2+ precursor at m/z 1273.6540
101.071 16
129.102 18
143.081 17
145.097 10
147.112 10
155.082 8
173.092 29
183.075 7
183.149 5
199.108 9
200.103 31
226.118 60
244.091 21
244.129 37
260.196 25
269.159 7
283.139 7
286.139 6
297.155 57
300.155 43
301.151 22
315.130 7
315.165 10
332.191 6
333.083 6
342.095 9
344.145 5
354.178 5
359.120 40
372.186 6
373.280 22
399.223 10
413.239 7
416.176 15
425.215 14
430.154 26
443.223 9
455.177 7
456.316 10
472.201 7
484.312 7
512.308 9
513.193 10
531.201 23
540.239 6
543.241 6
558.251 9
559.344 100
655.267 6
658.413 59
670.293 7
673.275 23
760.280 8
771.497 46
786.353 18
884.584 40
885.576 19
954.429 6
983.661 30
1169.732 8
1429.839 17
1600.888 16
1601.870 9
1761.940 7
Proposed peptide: AATAQDDIC[+57.0215]GDGTTSVVLLVGELLK
Estimated confidence: very high, 99%
Modifications: carbamidomethylation on C9
Chemical formula: C108H184N28O40S
Theoretical neutral mass: 2545.2945 Da
Precursor error: -0.4 ppm
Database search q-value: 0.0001
Organism: Neurospora crassa
Precursor neutral mass: 2545.293 Da
Order not fixed by the main ion series: G10-T14, S15-V16, G21-E22
Peak identities:
147.112 → y1+
260.196 → y2+
373.280 → y3+
559.344 → y5+
658.413 → y6+
771.497 → y7+
884.584 → y8+
983.661 → y9+
1169.732 → y11+
1600.888 → y16+
143.081 → b2+
244.129 → b3+
315.165 → b4+
443.223 → b5+
558.251 → b6+
673.275 → b7+
786.353 → b8+
129.102 → y1-H2O+
484.312 → y4-H2O+
226.118 → b3-H2O+
297.155 → b4-H2O+
425.215 → b5-H2O+
540.239 → b6-H2O+
655.267 → b7-H2O+
145.097 → internal-AT-CO
155.082 → internal-AT-H2O
173.092 → internal-AT
200.103 → internal-AQ
244.091 → internal-QD
283.139 → internal-TAQ-H2O
286.139 → internal-VGE
300.155 → internal-GEL
301.151 → internal-TAQ
315.130 → internal-AQD
333.083 → internal-C[+57.0215]GD
344.145 → internal-DDI
359.120 → internal-QDD
372.186 → internal-ATAQ
399.223 → internal-LVGE
413.239 → internal-GELL
416.176 → internal-TAQD
430.154 → internal-AQDD
472.201 → internal-QDDI
101.071 → immonium Q

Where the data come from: The material is from Neurospora crassa. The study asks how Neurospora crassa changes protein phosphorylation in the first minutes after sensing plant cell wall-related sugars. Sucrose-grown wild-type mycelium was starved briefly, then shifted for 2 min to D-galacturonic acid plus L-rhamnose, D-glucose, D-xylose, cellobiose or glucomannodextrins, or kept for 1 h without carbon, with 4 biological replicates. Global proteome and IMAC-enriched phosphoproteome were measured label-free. Protein digestion was performed with trypsin. MS instrument: Q Exactive.